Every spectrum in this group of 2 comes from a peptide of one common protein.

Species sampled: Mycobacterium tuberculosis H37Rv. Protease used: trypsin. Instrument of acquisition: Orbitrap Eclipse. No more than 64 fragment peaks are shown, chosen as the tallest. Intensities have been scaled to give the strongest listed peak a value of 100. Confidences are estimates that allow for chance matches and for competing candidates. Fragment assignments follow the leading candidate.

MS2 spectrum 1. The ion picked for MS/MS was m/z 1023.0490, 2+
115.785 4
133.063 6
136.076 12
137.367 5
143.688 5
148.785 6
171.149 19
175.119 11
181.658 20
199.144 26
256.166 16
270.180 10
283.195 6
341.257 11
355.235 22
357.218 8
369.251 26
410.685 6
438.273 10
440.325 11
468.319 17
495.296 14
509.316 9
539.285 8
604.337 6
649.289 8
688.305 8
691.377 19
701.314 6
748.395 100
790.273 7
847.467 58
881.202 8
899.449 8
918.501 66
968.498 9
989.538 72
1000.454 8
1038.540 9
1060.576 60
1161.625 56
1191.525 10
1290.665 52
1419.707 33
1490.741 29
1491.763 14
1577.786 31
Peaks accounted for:
- 175.12: y1 +R
- 604.34: y6
- 691.38: y7 +S
- 748.40: y8 +G
- 847.47: y9 +V
- 918.50: y10 +A
- 989.54: y11 +A
- 1060.58: y12 +A
- 1161.63: y13 +T
- 1290.67: y14 +E
- 1419.71: y15 +E
- 1490.74: y16 +A
- 1577.79: y17 +S
- 199.14: b2 +VV
- 355.24: b4 +VG
- 468.32: b5 +L
- 1038.54: b11-H2O
- 171.15: a2
- 440.33: a5
- 256.17: int VVG
- 270.18: int VGL
- 369.25: int VVGL
Proposed sequence: VVVGLSAEETAAAVGSTTGAVR (99%)

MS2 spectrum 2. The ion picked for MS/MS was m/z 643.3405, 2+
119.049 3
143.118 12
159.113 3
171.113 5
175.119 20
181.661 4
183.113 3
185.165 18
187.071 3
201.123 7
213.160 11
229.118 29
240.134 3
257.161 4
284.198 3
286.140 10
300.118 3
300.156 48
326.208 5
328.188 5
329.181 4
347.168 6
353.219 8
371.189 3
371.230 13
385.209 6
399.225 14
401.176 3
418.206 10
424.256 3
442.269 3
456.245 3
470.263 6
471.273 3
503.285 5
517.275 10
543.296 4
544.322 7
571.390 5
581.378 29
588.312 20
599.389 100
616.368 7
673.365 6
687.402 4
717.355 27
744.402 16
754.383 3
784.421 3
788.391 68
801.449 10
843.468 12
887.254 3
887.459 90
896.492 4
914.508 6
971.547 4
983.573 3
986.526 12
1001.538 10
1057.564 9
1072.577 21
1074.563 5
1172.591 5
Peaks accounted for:
- 175.12: y1 +R
- 347.17: y3 +GD
- 418.21: y4 +A
- 517.28: y5 +V
- 588.31: y6 +A
- 717.36: y7 +E
- 788.39: y8 +A
- 887.46: y9 +V
- 986.53: y10 +V
- 1057.56: y11 +A
- 1172.59: y12 +D
- 229.12: b2 +LD
- 300.16: b3 +A
- 399.23: b4 +V
- 401.18: y4-NH3
- 201.12: a2
- 143.12: int AV-CO
- 171.11: int AV
- 187.07: int DA
- 286.14: int DAV
- 385.21: int DAVV
Proposed sequence: LDAVVAEAVAGDR (99%)
Looks chimeric with: VIASAVAEGLQAR (2+), giving b2 213.16, b3 284.20, b4 371.23, b5 442.27, y5 544.32, y6 673.37, y7 744.40, y8 843.47, y9 914.51, y10 1001.54, y11 1072.58

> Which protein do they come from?
ECF RNA polymerase sigma factor SigD (sigD, P9WGG9).

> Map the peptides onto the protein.
LDAVVAEAVAGDR (29-41), VVVGLSAEETAAAVGSTTGAVR (170-191).

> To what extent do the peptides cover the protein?
Out of 212 residues, 35; that is 17%.